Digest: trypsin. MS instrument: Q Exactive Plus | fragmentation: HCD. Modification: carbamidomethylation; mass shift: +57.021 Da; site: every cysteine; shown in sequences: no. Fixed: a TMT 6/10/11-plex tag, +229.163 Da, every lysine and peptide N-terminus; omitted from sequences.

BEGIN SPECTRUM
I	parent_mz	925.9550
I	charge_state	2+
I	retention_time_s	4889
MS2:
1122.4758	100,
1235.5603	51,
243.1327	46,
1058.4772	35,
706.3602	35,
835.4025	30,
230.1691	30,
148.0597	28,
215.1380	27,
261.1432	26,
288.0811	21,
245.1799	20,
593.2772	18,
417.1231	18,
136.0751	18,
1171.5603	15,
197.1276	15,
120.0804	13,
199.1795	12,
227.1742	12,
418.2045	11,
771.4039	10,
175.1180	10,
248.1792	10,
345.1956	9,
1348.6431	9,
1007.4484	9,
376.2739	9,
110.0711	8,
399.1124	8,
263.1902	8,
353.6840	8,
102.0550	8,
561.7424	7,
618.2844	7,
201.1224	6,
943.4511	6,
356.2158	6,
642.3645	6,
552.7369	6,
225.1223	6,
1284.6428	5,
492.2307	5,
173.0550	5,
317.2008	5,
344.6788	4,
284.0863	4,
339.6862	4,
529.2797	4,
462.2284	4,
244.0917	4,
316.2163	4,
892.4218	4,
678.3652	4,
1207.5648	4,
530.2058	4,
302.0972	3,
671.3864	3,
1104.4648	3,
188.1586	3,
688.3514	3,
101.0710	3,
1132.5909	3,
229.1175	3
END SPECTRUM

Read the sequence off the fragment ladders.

For precursor m/z 925.9550 and charge 2+: neutral mass 1849.895 Da.

b ladder, starting at 1.007 for a proton, read from the N-terminus:
b1 345.1956: +344.1883 = D with the terminal +229.16
b2 492.2307: +147.0351 = M(+15.99)
b3 593.2772: +101.0465 = T
b4 706.3602: +113.0830 = L/I
b5 835.4025: +129.0423 = E
b6 892.4218: +57.0193 = G
b7 1007.4484: +115.0266 = D
b8 1122.4758: +115.0274 = D
b9 1235.5603: +113.0845 = L/I
b10 1348.6431: +113.0828 = L/I
Mass difference, last b ion to MH+ minus H2O: 484.25 = a gap, left open

Sequence with mass gaps: DM(ox)TLEGDDLL[484.25]. L = Leu or Ile.

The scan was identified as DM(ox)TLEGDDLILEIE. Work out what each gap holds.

484.25: LEIE, 484.253 by calculation
Its calculated mass is 1849.907 Da, and the precursor gives 1849.895.

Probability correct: 99%
Marked peaks:
Imm-E 102.0550
y1 148.0597
GD internal 173.0550
TL-H2O internal 197.1276
LI-CO internal 199.1795
DL-CO internal 201.1224
TL internal 215.1380
LI internal 227.1742
DL internal 229.1175
tag ion 230.1691
y2-H2O 243.1327
y2 261.1432
EGD-H2O internal 284.0863
GDD internal 288.0811
EGD internal 302.0972
a1 317.2008
b1 345.1956
ILE internal 356.2158
EGDD internal 417.1231
b2 492.2307
b3-CH4SO 529.2797
b3 593.2772
b4-CH4SO 642.3645
a4 678.3652
b4-H2O 688.3514
b4 706.3602
b5-CH4SO 771.4039
b5 835.4025
b6 892.4218
b7-CH4SO 943.4511
b7 1007.4484
b8-CH4SO 1058.4772
b8-H2O 1104.4648
b8 1122.4758
b9-CH4SO 1171.5603
a9 1207.5648
b9 1235.5603
b10-CH4SO 1284.6428
b10 1348.6431